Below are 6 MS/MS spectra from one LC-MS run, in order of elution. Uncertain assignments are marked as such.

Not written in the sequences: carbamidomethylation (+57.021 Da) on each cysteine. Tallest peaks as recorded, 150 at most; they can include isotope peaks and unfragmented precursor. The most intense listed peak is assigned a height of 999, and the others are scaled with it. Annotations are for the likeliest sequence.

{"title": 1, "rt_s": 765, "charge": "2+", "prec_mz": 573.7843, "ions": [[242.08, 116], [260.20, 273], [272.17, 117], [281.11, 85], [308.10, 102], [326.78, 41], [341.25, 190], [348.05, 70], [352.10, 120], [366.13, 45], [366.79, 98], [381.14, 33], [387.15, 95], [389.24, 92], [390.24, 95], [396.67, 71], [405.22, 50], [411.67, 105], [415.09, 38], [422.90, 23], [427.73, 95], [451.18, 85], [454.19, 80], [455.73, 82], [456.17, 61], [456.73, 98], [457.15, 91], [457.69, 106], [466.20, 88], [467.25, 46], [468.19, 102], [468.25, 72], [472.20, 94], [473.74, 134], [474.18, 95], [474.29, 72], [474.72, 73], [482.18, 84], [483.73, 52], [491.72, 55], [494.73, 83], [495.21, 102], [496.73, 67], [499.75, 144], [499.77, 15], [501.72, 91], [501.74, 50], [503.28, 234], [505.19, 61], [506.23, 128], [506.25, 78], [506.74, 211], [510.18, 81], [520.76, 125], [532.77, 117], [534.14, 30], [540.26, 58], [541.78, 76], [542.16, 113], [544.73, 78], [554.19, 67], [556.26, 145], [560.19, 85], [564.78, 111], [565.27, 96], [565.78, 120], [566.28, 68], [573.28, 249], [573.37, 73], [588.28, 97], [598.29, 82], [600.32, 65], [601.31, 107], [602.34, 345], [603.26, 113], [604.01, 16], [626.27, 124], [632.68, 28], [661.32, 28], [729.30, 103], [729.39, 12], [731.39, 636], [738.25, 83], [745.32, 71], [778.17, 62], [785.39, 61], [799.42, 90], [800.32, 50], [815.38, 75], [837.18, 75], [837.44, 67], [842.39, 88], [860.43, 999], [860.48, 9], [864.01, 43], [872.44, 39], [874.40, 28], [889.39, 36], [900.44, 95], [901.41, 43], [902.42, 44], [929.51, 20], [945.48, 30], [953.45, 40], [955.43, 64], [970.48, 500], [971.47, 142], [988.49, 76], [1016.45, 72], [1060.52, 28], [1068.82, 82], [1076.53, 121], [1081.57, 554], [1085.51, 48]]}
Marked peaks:
260.20 → y(2)
389.24 → y(3)
503.28 → y(4)
602.34 → y(5)
731.39 → y(6)
860.43 → y(7)
988.49 → y(8)
970.48 → y(8)-H2O
971.47 → y(8)-NH3
626.27 → b(6)-H2O
564.78 → prec-H2O²⁺
565.27 → prec-NH3²⁺
387.15 → QEE internal
472.20 → EEVN internal
474.18 → SQEE internal
Best candidate: ASQEEVNEIK
Match probability: 99%
Precursor mass error: -2.1 ppm

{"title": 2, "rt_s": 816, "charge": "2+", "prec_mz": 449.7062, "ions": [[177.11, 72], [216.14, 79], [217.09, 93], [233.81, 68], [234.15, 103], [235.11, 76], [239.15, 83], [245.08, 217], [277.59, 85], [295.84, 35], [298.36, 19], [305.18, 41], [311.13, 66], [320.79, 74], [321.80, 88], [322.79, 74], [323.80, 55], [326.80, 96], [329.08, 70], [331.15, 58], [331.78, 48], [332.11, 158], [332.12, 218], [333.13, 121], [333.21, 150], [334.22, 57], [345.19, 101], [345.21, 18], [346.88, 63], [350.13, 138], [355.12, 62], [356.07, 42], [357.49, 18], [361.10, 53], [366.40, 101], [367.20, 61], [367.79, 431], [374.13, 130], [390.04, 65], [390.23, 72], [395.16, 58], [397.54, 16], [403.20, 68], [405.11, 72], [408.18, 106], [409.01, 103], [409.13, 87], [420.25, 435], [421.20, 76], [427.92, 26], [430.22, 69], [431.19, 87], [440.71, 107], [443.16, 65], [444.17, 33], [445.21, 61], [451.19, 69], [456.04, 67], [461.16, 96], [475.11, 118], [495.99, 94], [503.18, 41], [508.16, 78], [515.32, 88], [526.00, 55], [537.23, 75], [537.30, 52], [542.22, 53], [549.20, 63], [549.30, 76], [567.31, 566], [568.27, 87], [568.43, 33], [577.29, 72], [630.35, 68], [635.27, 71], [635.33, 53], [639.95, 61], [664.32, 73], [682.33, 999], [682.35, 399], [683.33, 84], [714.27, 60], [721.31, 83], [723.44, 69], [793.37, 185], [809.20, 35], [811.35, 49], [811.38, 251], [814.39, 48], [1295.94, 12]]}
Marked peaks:
234.15 → y(2)
333.21 → y(3)
420.25 → y(4)
567.31 → y(5)
682.33 → y(6)
811.38 → y(7)
217.09 → b(2)
332.11 → b(3)
216.14 → y(2)-H2O
549.30 → y(5)-H2O
664.32 → y(6)-H2O
793.37 → y(7)-H2O
461.16 → b(4)-H2O
440.71 → prec-H2O²⁺
332.12 → DFS-H2O internal
350.13 → DFS internal
334.22 → y(3) 13C
Best candidate: SEDFSVSK
Match probability: 99%
Precursor mass error: -11.3 ppm

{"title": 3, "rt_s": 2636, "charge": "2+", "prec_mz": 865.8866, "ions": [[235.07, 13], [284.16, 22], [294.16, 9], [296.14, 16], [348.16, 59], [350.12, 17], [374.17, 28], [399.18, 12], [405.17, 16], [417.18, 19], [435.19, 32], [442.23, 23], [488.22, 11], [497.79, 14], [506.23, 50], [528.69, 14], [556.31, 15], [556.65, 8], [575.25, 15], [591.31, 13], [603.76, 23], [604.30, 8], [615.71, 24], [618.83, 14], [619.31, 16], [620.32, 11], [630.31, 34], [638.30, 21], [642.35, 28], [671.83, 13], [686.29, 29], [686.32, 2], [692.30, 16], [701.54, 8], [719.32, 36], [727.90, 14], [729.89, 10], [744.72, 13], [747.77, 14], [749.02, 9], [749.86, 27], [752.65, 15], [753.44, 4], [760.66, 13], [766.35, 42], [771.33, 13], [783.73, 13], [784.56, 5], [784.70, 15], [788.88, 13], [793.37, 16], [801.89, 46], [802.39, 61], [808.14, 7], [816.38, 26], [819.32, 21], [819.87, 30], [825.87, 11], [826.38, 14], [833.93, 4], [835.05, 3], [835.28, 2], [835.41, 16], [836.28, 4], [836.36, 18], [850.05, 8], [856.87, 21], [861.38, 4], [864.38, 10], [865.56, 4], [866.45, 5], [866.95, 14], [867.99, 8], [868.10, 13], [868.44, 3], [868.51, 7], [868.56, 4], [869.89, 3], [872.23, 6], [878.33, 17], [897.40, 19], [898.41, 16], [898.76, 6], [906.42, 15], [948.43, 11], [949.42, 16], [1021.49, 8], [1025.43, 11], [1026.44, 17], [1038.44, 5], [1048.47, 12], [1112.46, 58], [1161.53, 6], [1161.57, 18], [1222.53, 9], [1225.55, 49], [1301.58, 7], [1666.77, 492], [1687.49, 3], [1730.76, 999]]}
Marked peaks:
1025.43 → y(8)
1112.46 → y(9)
1225.55 → y(10)
692.30 → y(12)²⁺
235.07 → b(2)
348.16 → b(3)
435.19 → b(4)
506.23 → b(5)
619.31 → b(6)
719.32 → b(13)²⁺
405.17 → y(3)-H2O
630.31 → y(5)-CH4SO
284.16 → b(3)-CH4SO
417.18 → b(4)-H2O
442.23 → b(5)-CH4SO
488.22 → b(5)-H2O
948.43 → b(9)-H2O
591.31 → a(6)
856.87 → prec-H2O²⁺
1730.76 → prec
620.32 → b(6) 13C
Best candidate: M[Oxidation]SLSALSEMARDEM[Oxidation]K
Match probability: 75%
Alternative assignments: M[Oxidation]SLSALSEM[Oxidation]ARDEMK 15%

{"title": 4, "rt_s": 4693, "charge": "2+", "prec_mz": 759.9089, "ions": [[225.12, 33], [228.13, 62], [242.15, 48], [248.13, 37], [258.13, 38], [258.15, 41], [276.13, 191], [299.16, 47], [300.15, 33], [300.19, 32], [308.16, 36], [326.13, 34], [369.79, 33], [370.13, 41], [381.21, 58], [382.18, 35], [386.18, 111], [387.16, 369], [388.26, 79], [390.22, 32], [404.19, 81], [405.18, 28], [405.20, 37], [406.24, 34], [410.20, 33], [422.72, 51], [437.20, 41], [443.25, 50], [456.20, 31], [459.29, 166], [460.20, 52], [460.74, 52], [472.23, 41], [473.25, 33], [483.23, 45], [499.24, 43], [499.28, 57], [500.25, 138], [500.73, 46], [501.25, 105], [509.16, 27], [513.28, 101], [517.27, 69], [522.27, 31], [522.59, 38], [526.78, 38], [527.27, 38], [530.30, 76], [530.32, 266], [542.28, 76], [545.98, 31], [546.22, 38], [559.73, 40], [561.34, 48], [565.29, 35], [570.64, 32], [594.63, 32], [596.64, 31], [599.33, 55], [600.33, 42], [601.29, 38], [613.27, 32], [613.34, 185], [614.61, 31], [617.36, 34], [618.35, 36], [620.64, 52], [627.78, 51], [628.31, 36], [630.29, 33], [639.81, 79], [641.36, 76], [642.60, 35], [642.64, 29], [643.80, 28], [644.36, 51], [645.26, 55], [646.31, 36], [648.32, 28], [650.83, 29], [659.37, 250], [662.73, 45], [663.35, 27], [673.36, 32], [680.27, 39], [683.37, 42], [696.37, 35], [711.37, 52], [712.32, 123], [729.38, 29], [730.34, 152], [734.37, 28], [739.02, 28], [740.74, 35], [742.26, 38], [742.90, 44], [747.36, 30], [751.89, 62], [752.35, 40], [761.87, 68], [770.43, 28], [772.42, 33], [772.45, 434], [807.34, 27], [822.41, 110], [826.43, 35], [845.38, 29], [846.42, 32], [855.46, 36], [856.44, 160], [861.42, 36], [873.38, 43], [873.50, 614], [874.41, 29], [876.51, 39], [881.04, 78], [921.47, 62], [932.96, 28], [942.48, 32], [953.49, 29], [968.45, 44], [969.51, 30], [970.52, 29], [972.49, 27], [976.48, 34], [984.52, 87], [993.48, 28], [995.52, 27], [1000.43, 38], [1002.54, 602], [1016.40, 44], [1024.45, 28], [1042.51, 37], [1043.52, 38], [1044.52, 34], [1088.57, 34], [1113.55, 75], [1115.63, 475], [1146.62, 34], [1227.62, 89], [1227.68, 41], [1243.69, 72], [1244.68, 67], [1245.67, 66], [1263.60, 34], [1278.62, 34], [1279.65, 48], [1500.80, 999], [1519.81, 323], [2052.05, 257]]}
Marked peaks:
388.26 → y(3)
459.29 → y(4)
530.32 → y(5)
659.37 → y(6)
772.45 → y(7)
873.50 → y(8)
1002.54 → y(9)
1115.63 → y(10)
1243.69 → y(11)
276.13 → b(2)
404.19 → b(3)
517.27 → b(4)
646.31 → b(5)
747.36 → b(6)
258.15 → y(2)-NH3
641.36 → y(6)-H2O
984.52 → y(9)-H2O
613.34 → y(11)-H2O²⁺
258.13 → b(2)-H2O
386.18 → b(3)-H2O
387.16 → b(3)-NH3
500.25 → b(4)-NH3
628.31 → b(5)-H2O
730.34 → b(6)-NH3
1042.51 → b(9)-H2O
1043.52 → b(9)-NH3
1113.55 → b(10)-H2O
1227.62 → b(11)-NH3
242.15 → QL internal
472.23 → QLET internal
1044.52 → b(9)-NH3 13C
1244.68 → y(11) 13C
Best candidate: QFQLETLEAALQK
Match probability: 99%
Precursor mass error: -3.8 ppm

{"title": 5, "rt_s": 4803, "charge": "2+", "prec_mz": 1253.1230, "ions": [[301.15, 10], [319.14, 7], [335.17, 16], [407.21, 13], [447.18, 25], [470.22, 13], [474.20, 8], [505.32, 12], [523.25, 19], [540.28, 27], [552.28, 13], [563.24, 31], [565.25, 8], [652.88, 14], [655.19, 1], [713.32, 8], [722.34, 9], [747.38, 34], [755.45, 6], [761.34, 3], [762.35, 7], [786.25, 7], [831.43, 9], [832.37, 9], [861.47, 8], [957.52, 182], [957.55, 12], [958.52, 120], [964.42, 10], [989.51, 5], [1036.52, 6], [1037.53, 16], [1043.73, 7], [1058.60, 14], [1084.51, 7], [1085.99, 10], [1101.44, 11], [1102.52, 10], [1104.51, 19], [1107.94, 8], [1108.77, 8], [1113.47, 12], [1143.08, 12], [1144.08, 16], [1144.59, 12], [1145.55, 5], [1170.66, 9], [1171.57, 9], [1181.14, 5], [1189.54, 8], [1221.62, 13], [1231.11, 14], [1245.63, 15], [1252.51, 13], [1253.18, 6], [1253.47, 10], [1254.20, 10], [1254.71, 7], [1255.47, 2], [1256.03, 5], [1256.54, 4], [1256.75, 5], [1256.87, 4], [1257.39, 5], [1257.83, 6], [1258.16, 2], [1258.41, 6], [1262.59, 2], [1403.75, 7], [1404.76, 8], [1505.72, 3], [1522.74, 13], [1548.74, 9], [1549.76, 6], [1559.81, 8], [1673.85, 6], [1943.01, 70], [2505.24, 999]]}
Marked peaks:
747.38 → y(7)
957.52 → y(9)
1403.75 → y(13)
1559.81 → y(15)
1673.85 → y(16)
1943.01 → y(19)
1036.52 → y(20)²⁺
1143.08 → y(23)²⁺
563.24 → b(6)
761.34 → b(8)
832.37 → b(9)
1102.52 → b(12)
1189.54 → b(13)
1548.74 → b(16)
1084.51 → b(12)-H2O
2505.24 → prec
958.52 → y(9) 13C
1404.76 → y(13) 13C
Best candidate: GYAAAEPTANGVSM[Oxidation]LVPIEDVGSLK
Match probability: 60%

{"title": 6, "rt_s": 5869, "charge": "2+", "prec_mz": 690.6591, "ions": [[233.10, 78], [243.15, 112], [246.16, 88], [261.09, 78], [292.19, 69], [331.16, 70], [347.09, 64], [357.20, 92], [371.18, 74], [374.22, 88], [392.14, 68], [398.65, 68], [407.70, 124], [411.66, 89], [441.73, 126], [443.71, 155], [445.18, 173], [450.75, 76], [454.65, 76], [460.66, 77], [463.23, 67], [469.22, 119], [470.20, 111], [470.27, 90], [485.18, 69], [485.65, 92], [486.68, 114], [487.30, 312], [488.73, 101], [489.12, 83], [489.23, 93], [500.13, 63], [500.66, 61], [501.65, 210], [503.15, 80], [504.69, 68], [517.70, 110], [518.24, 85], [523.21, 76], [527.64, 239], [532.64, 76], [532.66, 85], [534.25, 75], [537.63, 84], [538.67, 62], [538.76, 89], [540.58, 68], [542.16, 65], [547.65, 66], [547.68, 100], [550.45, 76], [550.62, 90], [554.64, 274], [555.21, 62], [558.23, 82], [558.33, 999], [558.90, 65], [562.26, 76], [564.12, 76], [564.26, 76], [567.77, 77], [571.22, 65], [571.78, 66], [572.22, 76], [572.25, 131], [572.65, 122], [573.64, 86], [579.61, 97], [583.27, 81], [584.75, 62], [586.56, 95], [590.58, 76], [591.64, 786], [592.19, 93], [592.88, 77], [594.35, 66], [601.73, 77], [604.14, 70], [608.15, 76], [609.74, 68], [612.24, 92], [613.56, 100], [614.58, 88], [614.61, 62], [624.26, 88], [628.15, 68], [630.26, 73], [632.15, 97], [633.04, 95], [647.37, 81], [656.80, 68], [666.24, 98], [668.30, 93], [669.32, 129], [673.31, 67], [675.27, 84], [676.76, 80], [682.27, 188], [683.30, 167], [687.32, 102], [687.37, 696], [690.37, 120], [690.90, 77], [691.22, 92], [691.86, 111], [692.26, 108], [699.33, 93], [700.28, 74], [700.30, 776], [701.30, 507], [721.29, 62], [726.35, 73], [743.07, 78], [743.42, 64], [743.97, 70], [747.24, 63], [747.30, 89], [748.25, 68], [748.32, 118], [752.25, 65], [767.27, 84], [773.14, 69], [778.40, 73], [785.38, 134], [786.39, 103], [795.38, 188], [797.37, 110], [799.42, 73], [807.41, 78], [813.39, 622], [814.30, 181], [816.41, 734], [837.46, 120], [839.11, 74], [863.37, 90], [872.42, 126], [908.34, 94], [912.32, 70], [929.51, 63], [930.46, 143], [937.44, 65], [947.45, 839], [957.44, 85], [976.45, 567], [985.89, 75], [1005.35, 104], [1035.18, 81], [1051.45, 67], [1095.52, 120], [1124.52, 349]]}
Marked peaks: none made
Best candidate: no reliable match

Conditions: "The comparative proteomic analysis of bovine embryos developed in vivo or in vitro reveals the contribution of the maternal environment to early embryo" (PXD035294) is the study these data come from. Sample source (organism): Bos taurus. The study compares the proteome of bovine embryos developed in vivo (recovered from superovulated, inseminated donors) with embryos produced in vitro, to assess the maternal contribution to early development. Pools of 4 grade-1 embryos at five stages (4-6 cell, 8-12 cell, morula, compact morula, blastocyst) were analysed by label-free quantitative nanoLC-MS/MS, with 3-4 pools per origin and stage. The sample: material: pool of 4 embryos; time: 4-6 cell stage. The sample was digested using trypsin. The instrument was timsTOF.